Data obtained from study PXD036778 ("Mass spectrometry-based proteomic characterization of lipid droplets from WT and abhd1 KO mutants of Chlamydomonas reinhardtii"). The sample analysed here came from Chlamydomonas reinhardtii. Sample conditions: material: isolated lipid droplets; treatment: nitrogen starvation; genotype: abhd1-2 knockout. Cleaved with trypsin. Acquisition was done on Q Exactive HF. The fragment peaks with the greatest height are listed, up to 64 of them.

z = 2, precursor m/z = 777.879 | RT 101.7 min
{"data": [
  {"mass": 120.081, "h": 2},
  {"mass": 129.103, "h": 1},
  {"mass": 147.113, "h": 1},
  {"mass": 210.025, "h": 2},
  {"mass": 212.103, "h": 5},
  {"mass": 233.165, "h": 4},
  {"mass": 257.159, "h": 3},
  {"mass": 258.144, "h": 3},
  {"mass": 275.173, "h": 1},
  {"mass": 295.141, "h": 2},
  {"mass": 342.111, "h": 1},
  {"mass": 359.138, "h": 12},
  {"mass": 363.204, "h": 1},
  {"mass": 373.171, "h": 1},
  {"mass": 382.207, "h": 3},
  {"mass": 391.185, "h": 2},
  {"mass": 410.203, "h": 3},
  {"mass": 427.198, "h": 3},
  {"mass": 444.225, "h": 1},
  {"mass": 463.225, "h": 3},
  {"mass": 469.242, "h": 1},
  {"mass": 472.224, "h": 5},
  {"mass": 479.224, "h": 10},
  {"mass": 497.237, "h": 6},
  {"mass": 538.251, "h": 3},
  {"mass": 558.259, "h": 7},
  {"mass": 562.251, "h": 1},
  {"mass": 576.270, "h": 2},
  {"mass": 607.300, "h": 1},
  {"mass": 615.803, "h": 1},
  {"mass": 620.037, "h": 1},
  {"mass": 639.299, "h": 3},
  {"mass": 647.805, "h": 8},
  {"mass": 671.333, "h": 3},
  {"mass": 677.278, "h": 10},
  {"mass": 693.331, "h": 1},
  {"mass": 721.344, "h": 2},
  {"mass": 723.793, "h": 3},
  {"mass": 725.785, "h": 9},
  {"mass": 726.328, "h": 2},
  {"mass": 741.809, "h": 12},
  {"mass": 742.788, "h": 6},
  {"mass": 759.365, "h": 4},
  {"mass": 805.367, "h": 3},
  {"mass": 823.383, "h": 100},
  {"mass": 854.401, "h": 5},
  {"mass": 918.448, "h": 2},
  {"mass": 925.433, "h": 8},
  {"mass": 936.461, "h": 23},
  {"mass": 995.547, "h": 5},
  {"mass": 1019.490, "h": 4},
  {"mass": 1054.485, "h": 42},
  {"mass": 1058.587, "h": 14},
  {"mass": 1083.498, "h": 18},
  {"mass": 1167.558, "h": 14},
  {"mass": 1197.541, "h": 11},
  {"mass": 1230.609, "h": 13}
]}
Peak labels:
y1 147.113
y3 391.185
y4 538.251
y5 639.299
y6 726.328
y7 823.383
y8 936.461
y9 1083.498
y10 1197.541
y11(2+) 647.805
y12(2+) 721.344
y1-H2O 129.103
y3-H2O 373.171
y7-H2O 805.367
y8-H2O 918.448
y11-CH4SO(2+) 615.803
a2 233.165
internal-PN 212.103
internal-PNM(+15.99) 359.138
internal-PNM(+15.99)L 472.224
internal-PSTFE 562.251
internal-PSTFED 677.278
imm(F) 120.081
Peptide candidates:
- LFPNM(+15.99)LPSTFEDK: secure, 99%
Modifications: oxidation on M5
Chemical formula: C71H107N15O22S
Theoretical neutral mass: 1553.7436 Da
Matched intensity: 53%
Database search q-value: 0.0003
From protein: Mitochondrial proton/calcium exchanger protein (CHLRE_15g639150v5, A0A2K3CWS2)
Residues: 272-284
Neutral mass: 1553.743 Da